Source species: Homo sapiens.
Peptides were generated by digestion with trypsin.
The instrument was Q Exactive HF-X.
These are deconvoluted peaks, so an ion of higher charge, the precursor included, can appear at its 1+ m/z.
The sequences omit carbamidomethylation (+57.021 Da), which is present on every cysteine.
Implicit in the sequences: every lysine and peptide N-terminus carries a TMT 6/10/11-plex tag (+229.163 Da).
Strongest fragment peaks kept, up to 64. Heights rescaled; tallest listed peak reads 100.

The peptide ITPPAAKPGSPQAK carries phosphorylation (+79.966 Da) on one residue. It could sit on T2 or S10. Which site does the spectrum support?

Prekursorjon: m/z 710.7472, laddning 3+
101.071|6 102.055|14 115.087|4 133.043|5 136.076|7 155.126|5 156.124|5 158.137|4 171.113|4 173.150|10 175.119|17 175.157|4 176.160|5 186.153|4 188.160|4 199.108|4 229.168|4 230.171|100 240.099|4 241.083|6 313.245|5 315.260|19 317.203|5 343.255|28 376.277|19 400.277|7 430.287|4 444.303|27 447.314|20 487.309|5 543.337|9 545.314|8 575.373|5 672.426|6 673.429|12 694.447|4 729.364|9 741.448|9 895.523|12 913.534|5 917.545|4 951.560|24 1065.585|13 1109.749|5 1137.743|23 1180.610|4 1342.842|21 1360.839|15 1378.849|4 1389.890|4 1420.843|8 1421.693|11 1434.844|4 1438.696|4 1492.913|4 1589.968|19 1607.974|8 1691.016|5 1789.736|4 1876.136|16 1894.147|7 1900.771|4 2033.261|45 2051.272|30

The site is S10, that is, ITPPAAKPGS(ph)PQAK. b2 at 444.303 and b7 at 1137.743 can be explained by S10 but not by T2.

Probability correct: 99%
Marked peaks: 376.277 (y1), 447.314 (y2), 575.373 (y3), 672.426 (y4), 343.255 (b1), 444.303 (b2), 1137.743 (b7), 430.287 (y2-NH3), 741.448 (y5-H3PO4), 895.523 (y7-H3PO4), 1360.839 (b10-H3PO4), 315.260 (a1), 1109.749 (a7), 694.447 (internal PPAAK), 101.071 (Imm-Q), 230.171 (tag ion)